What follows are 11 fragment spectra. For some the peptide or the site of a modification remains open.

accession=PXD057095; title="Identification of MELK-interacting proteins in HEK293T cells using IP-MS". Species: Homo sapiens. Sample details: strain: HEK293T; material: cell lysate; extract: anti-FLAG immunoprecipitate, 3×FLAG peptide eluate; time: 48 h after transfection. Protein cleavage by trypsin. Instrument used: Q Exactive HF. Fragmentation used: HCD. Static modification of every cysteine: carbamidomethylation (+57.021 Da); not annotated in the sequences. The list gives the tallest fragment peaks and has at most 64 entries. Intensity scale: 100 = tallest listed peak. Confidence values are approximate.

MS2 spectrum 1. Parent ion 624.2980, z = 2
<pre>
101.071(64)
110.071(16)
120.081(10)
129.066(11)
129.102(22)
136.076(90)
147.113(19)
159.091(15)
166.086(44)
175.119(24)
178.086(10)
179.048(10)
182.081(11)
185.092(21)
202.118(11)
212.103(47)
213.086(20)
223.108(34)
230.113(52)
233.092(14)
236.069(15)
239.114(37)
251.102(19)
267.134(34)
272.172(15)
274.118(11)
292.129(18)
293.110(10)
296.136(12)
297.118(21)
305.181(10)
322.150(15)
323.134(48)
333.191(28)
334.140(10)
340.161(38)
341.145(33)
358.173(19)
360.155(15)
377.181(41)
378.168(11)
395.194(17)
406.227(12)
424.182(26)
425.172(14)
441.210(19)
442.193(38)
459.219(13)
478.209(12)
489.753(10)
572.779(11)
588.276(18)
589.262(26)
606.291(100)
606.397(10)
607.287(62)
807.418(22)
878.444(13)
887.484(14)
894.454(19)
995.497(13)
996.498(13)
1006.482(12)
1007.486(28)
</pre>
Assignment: no peptide assigned

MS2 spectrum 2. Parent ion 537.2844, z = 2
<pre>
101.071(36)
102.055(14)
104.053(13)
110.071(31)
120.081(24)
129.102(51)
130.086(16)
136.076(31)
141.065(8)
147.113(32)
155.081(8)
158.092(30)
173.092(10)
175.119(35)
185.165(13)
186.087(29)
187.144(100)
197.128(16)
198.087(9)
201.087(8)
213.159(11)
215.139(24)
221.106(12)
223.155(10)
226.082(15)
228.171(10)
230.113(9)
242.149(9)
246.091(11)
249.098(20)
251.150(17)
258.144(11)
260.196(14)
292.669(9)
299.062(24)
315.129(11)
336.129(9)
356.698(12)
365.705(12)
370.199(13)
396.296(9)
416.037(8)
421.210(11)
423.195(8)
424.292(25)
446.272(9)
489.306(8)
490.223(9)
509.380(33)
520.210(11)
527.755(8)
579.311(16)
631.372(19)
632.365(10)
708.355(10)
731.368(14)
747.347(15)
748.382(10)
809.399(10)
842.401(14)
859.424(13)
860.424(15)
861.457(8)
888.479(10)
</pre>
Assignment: NAEQAATQLK (0.85) or something else (0.15)
Error: +2.8 ppm; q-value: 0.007; Source protein: Kinectin (KTN1, Q86UP2)
Interpreted peaks:
ion	m/z
Imm-Q	101.071
Imm-E	102.055
y_1-H2O	129.102
y_1-NH3	130.086
y_1	147.113
a_2	158.092
b_2	186.087
y_2	260.196
b_3	315.129
y_4	489.306
y_6	631.372
y_8	888.479

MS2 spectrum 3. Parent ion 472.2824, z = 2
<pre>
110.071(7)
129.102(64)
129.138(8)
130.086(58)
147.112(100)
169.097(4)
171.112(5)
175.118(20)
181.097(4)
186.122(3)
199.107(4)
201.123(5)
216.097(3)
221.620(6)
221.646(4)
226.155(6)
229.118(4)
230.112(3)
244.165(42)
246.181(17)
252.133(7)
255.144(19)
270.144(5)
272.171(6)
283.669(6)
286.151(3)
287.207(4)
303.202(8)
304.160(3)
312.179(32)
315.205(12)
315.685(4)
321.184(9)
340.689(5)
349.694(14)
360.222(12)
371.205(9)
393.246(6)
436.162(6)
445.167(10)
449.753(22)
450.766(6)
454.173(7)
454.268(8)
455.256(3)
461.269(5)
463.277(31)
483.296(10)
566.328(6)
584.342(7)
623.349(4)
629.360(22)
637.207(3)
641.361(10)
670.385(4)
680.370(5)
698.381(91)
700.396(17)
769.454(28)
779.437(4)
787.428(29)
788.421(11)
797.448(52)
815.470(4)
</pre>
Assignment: no peptide assigned

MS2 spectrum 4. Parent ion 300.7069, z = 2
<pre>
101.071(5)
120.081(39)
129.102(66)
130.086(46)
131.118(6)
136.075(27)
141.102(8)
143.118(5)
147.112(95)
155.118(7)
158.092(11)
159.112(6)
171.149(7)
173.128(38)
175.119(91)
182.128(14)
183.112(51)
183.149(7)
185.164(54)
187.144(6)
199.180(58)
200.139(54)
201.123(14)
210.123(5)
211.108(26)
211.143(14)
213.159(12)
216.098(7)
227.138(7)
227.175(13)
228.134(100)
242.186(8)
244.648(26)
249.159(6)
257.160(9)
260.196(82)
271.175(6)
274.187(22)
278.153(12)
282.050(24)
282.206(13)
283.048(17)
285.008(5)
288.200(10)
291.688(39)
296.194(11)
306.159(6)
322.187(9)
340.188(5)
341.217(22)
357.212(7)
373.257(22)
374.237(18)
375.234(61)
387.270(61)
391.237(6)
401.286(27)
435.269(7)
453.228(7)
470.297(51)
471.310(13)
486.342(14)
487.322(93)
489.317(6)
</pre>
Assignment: not identified

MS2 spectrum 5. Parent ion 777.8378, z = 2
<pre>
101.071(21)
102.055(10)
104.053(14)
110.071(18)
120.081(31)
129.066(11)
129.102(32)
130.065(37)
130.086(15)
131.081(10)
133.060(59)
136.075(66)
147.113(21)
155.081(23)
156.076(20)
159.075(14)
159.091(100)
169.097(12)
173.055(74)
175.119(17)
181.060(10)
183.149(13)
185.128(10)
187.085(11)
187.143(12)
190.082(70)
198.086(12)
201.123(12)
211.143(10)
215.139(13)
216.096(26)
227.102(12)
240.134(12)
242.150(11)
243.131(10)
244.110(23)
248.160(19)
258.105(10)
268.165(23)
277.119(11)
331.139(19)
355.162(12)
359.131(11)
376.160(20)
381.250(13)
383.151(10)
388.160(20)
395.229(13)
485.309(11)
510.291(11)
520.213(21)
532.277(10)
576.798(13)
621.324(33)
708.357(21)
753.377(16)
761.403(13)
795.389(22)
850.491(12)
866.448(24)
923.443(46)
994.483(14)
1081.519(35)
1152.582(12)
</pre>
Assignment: none found

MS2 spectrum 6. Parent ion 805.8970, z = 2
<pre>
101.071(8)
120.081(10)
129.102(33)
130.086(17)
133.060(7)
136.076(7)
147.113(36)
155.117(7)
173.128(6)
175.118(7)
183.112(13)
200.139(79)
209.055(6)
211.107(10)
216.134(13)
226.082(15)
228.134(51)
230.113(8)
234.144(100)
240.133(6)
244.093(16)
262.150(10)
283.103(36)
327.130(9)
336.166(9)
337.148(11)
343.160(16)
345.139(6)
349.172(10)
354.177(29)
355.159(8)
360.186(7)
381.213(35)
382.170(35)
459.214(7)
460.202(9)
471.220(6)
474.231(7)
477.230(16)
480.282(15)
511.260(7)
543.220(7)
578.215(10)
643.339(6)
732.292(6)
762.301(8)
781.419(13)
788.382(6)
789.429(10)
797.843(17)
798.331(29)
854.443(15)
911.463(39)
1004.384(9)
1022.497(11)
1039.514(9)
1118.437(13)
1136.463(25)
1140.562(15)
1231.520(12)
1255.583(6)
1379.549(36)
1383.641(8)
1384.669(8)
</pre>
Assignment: not identified

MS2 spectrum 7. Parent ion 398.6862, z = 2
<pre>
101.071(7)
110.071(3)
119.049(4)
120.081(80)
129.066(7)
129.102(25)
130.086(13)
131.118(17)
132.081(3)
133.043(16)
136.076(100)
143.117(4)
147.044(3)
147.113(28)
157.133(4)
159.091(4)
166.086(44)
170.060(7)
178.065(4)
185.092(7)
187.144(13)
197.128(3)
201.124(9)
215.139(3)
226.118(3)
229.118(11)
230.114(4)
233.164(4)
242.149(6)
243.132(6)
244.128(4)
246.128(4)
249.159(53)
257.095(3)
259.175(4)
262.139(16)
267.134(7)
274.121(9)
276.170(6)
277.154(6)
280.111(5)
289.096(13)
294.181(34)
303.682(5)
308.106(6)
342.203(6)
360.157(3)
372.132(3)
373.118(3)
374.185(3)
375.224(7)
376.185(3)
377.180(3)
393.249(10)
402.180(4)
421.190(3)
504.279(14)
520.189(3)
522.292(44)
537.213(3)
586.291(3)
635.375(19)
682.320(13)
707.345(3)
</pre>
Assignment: unassigned

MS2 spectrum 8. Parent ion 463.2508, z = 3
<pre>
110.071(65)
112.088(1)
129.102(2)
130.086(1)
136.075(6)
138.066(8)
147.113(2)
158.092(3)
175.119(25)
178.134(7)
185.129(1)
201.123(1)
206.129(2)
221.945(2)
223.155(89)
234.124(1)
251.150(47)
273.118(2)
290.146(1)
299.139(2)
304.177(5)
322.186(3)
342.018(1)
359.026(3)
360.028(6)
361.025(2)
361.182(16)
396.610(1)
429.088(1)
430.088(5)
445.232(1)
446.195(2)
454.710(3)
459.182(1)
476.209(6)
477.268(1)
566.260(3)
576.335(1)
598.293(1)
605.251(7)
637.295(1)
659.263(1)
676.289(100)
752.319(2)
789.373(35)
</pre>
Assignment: unidentified

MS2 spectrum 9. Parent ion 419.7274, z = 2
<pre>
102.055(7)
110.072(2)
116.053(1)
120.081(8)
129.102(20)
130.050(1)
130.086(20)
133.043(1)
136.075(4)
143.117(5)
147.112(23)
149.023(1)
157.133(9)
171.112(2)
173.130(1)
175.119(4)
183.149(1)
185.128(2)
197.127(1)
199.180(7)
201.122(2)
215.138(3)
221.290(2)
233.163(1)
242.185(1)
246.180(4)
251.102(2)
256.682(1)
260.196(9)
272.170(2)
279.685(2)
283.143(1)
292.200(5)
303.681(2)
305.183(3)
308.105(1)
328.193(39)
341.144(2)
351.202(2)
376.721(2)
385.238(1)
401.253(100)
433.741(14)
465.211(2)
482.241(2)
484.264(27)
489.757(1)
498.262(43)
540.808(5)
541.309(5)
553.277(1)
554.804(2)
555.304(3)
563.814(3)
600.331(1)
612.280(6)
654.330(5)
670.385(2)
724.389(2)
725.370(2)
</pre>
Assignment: unknown

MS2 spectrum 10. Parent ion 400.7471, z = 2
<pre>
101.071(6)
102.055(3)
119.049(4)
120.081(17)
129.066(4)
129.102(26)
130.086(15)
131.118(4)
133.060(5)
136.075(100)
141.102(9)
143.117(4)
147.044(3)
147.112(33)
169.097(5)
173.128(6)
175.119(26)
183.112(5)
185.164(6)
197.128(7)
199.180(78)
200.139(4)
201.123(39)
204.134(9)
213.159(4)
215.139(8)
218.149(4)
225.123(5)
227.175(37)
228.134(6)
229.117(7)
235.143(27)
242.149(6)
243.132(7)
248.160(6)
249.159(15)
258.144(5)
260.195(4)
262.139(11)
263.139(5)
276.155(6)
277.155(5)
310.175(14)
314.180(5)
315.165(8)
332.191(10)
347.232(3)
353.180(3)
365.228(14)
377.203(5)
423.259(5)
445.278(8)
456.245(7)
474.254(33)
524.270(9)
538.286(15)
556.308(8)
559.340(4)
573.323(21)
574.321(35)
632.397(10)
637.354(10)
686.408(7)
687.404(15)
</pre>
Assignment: LLEIQGK (0.95)
Error: -0.9 ppm; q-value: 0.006; Source protein: General transcription factor 3C polypeptide 4 (GTF3C4, Q9UKN8)
Interpreted peaks:
ion	m/z
Imm-Q	101.071
Imm-E	102.055
y_1-H2O	129.102
y_1-NH3	130.086
y_1	147.112
a_2	199.180
y_2	204.134
b_2	227.175
y_3-H2O	314.180
y_3-NH3	315.165
y_3	332.191
y_4	445.278
y_5-H2O	556.308
y_5	574.321
b_6-NH3	637.354
y_6	687.404

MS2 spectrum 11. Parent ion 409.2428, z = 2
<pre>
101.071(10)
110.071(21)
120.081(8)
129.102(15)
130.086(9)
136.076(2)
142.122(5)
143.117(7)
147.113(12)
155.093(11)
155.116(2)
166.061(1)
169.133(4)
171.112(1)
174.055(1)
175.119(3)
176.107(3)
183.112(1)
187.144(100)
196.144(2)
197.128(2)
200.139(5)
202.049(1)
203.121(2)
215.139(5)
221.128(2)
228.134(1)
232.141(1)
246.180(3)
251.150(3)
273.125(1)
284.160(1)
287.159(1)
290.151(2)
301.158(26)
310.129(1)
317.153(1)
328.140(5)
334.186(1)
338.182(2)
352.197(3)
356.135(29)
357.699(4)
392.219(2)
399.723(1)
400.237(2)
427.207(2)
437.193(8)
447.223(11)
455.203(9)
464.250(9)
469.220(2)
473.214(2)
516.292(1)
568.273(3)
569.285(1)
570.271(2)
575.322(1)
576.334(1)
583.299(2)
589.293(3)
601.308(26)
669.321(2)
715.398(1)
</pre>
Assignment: QIALGTSK (0.40) or something else (0.60)
Interpreted peaks:
ion	m/z
a_1	101.071
y_1-H2O	129.102
y_1-NH3	130.086
y_1	147.113
y_4	392.219
prec-H2O(2+)	400.237
y_6	576.334